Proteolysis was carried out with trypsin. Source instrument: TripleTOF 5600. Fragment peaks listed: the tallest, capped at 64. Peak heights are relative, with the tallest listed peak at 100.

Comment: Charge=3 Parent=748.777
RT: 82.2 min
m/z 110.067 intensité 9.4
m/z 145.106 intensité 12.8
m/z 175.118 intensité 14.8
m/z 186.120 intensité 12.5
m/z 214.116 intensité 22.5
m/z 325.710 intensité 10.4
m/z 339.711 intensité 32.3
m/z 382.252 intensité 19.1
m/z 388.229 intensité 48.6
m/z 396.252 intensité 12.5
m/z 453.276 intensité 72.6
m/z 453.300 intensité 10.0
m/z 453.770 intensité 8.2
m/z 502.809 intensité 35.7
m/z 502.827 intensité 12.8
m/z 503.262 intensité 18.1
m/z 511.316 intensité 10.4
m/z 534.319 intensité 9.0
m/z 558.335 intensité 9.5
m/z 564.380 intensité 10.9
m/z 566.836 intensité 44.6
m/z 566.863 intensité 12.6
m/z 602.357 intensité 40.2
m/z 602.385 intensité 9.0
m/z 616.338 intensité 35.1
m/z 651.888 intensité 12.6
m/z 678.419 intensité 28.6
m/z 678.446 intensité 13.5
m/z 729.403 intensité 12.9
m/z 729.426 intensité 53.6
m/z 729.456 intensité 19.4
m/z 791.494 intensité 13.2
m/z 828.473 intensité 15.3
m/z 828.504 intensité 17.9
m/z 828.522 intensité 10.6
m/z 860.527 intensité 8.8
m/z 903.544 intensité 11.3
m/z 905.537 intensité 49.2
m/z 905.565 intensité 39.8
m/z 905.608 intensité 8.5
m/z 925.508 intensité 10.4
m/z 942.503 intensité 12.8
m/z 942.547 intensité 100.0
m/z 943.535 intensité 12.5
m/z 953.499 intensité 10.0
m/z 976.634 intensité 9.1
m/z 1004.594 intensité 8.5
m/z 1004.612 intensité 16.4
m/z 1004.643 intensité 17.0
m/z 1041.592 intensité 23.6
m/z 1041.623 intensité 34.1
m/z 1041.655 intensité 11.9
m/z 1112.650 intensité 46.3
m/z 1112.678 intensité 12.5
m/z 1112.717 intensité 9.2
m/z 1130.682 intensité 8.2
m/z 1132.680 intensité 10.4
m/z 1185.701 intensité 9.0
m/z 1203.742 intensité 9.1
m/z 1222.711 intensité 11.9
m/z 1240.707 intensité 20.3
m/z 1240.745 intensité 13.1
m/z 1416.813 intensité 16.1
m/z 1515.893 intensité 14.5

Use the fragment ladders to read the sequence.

With m/z 748.777 and charge 3+, the precursor has a neutral mass of 2243.309 Da.

Series: y; read from: C-terminus; start: water plus a proton (19.018):
y1 175.118: +156.100 = R
y3 388.229: +213.111 = possibly G + R, or N + V (order not shown)
y4 503.262: +115.033 = D
y5 616.338: +113.076 = L/I
y6 729.426: +113.088 = L/I
y7 828.504: +99.078 = V
y8 942.547: +114.043 = N
y10 1112.650: +170.103 = possibly A + V, or G + L/I (order not shown)
y11 1240.707: +128.057 = Q
Last y -> MH+ (whole peptide): 1003.61 = residues left unassigned

b series read N-terminus first; origin at a proton (1.007):
b2 564.380: +563.373 = possibly F + K(+144.10), after taking off the terminal +144.10 (order not shown)
b3 678.419: +114.039 = N
b4 791.494: +113.075 = L/I
b5 905.537: +114.043 = N
b6 1004.612: +99.075 = V
b7 1132.680: +128.068 = Q
b(n) 1416.813: +284.133 = possibly F + H (order not shown)
b(n) 1515.893: +99.080 = V

From these steps alone: [gap 563.373]NLNVQ[gap 170.103]NVLLD[gap 213.111]R. Any L could be I.

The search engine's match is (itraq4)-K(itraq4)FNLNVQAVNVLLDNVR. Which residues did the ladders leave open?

- (itraq4)-K(itraq4)F: calculated 563.368, observed 563.373
- AV: calculated 170.106, observed 170.103
- NV: calculated 213.111, observed 213.111
Peptide mass: 2243.299 Da (calculated).

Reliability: high
Interpreted peaks:
ion	m/z
y8	942.547
b5²⁺	453.276
y6	729.426
b5	905.537
y3	388.229
y10	1112.650
b7²⁺	566.836
b8²⁺	602.357
b6²⁺	502.809
y5	616.338
b3²⁺	339.711
b3	678.419
y9	1041.592
internal-NV	214.116
y11	1240.707
y4	503.262
y7	828.504
b6	1004.612
b10	1416.813
y1	175.118
b11	1515.893
b4	791.494
b9²⁺	651.888
b4²⁺	396.252
y11-H2O	1222.711
b2	564.380
y8-NH3	925.508
b7	1132.680
b7-NH3²⁺	558.335
b8-H2O	1185.701